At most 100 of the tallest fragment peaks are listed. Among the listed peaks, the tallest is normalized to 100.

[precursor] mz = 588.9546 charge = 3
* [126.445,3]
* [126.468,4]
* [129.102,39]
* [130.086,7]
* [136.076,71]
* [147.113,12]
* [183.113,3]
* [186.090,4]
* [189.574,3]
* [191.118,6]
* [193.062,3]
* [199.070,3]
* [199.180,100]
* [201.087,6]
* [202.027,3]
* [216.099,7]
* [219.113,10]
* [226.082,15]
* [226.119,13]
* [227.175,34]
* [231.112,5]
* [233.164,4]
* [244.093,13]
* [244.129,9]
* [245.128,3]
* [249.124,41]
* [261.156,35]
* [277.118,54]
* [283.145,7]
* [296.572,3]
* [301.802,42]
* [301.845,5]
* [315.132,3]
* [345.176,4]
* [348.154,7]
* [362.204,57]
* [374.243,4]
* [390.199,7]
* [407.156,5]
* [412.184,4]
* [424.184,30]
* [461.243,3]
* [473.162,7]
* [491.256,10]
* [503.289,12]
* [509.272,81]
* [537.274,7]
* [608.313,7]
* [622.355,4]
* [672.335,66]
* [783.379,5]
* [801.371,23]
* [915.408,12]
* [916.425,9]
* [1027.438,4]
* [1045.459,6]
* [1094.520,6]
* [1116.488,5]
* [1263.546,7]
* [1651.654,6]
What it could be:
* LIFEFAENEYFTNK - very strong, 99%
Mods: none
Molecular formula: C84H117N17O25
Mass error: +0.7 ppm
Bond coverage: 10 of 13
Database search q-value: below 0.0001
Species: Sordaria macrospora
Residues the ladder does not order: F5-E7
Interpreted peaks: 129.102 [y1-18], 130.086 [y1-17], 136.076 [immonium Y], 147.113 [y1], 191.118 [FA-28 internal], 199.180 [a2], 201.087 [AE internal], 216.099 [TN internal], 219.113 [FA internal], 226.082 [EN-18 internal], 227.175 [b2], 231.112 [FT-18 internal], 244.093 [EN internal], 244.129 [y2-17], 249.124 [FT internal], 261.156 [y2], 277.118 [FE internal], 315.132 [AEN internal], 345.176 [y3-17], 348.154 [EFA internal], 362.204 [y3], 374.243 [b3], 407.156 [NEY internal], 412.184 [YFT internal], 424.184 [FEF internal], 491.256 [y4-18], 503.289 [b4], 509.272 [y4], 537.274 [IFEF internal], 672.335 [y5], 801.371 [y6], 915.408 [y7], 1027.438 [y8-17]

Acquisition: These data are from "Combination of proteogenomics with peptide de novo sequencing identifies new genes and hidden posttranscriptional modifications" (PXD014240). Source organism: Sordaria macrospora. Sample details: strain: R19027 (wild type); genotype: wild type; genome: PRJNA391581; material: mycelium; time: 7 days; medium: BMM liquid medium; method: trypsin digestion, pH 8. The proteins were cleaved with trypsin.